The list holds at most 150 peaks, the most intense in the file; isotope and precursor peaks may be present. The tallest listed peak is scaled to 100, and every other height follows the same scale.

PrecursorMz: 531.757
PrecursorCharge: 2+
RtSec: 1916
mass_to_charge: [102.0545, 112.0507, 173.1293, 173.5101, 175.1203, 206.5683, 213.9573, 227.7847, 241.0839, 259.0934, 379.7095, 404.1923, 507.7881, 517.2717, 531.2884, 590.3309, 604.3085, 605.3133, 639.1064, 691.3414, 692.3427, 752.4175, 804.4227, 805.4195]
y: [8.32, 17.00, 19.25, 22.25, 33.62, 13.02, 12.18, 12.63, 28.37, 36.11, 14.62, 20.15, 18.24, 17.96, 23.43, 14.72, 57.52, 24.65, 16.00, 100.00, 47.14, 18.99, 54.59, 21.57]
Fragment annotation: 102.0545 a1, 175.1203 y1, 241.0839 b2-18, 259.0934 b2, 404.1923 y3, 517.2717 y4, 604.3085 y5, 605.3133 y5 M+1, 691.3414 y6, 692.3427 y6 M+1, 804.4227 y7, 805.4195 y7 M+1
Proposed sequence: EELSSLNDR (secure)
Modified residues: none
Elemental formula: C42H71N13O19
Calculated monoisotopic mass: 1061.4989 Da
Matched intensity: 69%
Cleavages seen: 6 of 8
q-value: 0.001
Source protein: LMNB (MEDL_6454, A0A8S3Q6R0)
Species: Mytilus edulis
Neutral mass: 1061.499 Da
Order not fixed by the main ion series: N7-D8

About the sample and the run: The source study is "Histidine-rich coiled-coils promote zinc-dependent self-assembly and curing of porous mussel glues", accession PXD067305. Species sampled: Mytilus edulis. Gel bands reduced with DTT, alkylated with iodoacetic acid, trypsin digested; nano-LC on Acclaim PepMap C18, 3 h 2-35% acetonitrile gradient; Orbitrap Fusion, MS1 120,000 resolution, HCD MS2 at top speed. Peptides were generated by digestion with trypsin. The peptides were measured on Orbitrap Fusion.